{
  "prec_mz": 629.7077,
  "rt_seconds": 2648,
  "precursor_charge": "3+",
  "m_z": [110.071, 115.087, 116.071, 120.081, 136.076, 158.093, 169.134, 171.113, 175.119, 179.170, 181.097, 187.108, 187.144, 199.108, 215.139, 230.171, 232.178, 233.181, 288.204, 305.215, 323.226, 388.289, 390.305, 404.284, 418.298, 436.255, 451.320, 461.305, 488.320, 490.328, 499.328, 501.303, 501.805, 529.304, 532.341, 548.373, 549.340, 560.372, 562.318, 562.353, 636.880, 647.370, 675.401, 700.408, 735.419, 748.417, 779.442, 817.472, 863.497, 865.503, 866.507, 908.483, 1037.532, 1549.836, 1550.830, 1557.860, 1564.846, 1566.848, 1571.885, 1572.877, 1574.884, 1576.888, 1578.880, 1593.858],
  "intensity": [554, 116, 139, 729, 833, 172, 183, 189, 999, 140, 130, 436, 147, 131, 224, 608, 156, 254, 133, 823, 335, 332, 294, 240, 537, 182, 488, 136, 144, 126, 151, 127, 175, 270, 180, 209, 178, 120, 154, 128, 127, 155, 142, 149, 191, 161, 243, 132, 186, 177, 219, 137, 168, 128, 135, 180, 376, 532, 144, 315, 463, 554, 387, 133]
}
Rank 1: [TMTpro]-LK[TMTpro]EEYQSLIR
How sure: 99%
Matched intensity: 29%; Protein: Ubiquitin-fold modifier-conjugating enzyme 1 (UFC1, Q9Y3C8); Location: 32-41; Taxon: Homo sapiens
Ions assigned: 175.119 y1 +R; 288.204 y2 +I; 488.320 y4 +SL; 779.442 y6 +YQ; 908.483 y7 +E; 1037.532 y8 +E; 735.419 y9²⁺ +K[TMTpro]; 418.298 b1 +[TMTpro]-L; 490.328 b3²⁺ +K[TMTpro]E; 700.408 b6²⁺ +EYQ; 158.093 y1-NH3; 390.305 a1; 136.076 Y immonium; 305.215 intact tag

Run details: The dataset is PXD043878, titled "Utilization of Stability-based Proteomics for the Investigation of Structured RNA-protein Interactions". Organism of origin: Homo sapiens. Recorded for this sample: strain: LNCaP; material: nuclear lysate. Protease for the digest: trypsin. Data were collected with HCD fragmentation on Orbitrap Exploris 480.